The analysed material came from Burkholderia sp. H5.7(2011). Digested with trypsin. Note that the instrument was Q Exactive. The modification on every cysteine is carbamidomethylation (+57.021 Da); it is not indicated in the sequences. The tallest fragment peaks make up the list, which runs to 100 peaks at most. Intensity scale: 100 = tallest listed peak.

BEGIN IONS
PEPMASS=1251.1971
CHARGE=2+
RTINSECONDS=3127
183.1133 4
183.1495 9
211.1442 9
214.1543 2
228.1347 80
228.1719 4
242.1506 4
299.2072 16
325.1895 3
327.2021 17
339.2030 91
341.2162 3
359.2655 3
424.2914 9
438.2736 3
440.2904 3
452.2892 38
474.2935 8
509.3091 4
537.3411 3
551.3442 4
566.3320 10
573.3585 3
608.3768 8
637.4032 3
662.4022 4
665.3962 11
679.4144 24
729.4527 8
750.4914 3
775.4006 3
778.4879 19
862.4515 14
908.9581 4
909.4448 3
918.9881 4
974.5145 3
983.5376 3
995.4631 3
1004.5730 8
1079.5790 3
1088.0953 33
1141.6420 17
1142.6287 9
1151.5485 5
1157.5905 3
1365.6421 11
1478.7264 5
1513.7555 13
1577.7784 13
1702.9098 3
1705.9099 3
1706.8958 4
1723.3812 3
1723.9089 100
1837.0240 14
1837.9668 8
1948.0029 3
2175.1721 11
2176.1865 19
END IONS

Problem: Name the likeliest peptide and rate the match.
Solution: GVAVPIQIPIGAEDHFQGVVDLVK
Estimated confidence: 0.99
Close rivals: n/a

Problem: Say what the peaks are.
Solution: y3 at 359.2655 | y4 at 474.2935 | y5 at 573.3585 | y7 at 729.4527 | y9 at 1004.5730 | y10 at 1141.6420 | y14 at 1513.7555 | y16 at 1723.9089 | y16²⁺ at 862.4515 | y17²⁺ at 918.9881 | y20 at 2175.1721 | y20²⁺ at 1088.0953 | b3 at 228.1347 | b4 at 327.2021 | b6 at 537.3411 | b7 at 665.3962 | b8 at 778.4879 | y2-H2O at 228.1719 | y16-H2O at 1705.9099 | y16-NH3 at 1706.8958 | y18-NH3 at 1948.0029 | y18-NH3²⁺ at 974.5145 | y20-NH3²⁺ at 1079.5790 | a4 at 299.2072 | a7 at 637.4032 | a8 at 750.4914 | internal PI-CO at 183.1495 | internal PI at 211.1442 | internal IQ-CO at 214.1543 | internal IQ at 242.1506 | internal PIQ at 339.2030 | internal VPIQ at 438.2736 | internal PIQI at 452.2892 | y20 isotope at 2176.1865

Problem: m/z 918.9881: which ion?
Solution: m/z 918.9881 is y17²⁺: the last 17 residues (IPIGAEDHFQGVVDLVK), charge 2+.

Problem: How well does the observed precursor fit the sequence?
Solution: The computed m/z is 1251.1918; the error is therefore +4.3 ppm.

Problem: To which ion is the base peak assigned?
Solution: It is y16 at m/z 1723.9089: the last 16 residues (PIGAEDHFQGVVDLVK), charge 1+.